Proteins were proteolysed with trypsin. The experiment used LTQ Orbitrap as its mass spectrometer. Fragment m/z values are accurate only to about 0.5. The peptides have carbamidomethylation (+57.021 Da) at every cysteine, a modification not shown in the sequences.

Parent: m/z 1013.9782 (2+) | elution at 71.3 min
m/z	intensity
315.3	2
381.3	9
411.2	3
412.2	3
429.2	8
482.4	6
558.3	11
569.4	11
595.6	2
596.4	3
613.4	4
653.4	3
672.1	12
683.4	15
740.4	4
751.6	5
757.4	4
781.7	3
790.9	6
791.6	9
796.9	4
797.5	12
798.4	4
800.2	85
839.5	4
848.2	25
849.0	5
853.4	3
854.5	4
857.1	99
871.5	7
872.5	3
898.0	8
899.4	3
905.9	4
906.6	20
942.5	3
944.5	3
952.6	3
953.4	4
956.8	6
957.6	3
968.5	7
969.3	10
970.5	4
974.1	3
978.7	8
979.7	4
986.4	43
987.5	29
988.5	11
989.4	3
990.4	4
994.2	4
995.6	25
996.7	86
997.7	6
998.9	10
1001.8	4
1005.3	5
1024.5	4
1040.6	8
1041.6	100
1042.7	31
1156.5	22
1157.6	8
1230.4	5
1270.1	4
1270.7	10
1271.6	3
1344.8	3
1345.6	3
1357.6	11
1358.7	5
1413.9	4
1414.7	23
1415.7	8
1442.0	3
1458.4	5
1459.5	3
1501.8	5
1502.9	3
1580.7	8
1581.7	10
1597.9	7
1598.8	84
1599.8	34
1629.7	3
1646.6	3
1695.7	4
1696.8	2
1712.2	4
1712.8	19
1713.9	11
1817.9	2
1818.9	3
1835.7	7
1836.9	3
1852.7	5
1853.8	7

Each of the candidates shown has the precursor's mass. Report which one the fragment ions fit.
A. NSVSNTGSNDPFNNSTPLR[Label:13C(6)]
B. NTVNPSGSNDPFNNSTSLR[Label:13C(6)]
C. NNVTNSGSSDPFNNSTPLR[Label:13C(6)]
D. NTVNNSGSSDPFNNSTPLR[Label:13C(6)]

B
b and y ions that find a matching peak: 1 for A, 29 for B, 5 for C and 8 for D.

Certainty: near certain, 99%
Interpreted peaks:
1041.6 y9
857.1 y16^2
800.2 y15^2
1598.8 y15
986.4 b10
1599.8 y15 iso1
1042.7 y9 iso1
987.5 b10 iso1
848.2 y16-18^2
1414.7 y13
1156.5 y10
906.6 y17^2
1712.8 y16
683.4 y6
797.5 y7
1357.6 y12
569.4 y5
1713.9 y16 iso1
1270.7 y11
1581.7 y15-17
381.3 y3
1580.7 y15-18
1157.6 y10 iso1
1415.7 y13 iso1
429.2 b4
871.5 b9
968.5 b10-18
482.4 y4
1501.8 y14
1358.7 y12 iso1
613.4 b6
757.4 b8
798.4 y7 iso1
740.4 b8-17
1024.5 y9-17
854.5 b9-17
1629.7 b16-17
411.2 b4-18
1271.6 y11 iso1
653.4 b7-17
1646.6 b16
853.4 b9-18
596.4 b6-17
944.5 y8
872.5 b9 iso1
1502.9 y14 iso1
315.3 b3